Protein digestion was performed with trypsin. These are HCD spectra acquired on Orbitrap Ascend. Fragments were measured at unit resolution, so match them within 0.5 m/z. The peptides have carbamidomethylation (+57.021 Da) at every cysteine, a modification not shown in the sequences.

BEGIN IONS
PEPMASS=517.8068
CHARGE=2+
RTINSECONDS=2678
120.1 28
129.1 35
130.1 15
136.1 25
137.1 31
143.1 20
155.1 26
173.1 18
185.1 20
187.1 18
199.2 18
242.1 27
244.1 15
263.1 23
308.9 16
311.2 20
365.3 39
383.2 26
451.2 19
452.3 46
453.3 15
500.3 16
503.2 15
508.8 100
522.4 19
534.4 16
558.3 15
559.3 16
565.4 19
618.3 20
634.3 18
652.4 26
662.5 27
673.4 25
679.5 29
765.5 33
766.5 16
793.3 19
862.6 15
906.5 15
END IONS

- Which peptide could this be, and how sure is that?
    QGGLNLSPLK(+8) (almost certain)

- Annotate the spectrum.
  137.1 -> y1-H2O | 155.1 -> y1 | 365.3 -> y3 | 452.3 -> y4 | 453.3 -> y4 isotope | 508.8 -> parent-H2O^2 | 565.4 -> y5 | 652.4 -> b7-H2O | 679.5 -> y6 | 862.6 -> b9-H2O | 906.5 -> y9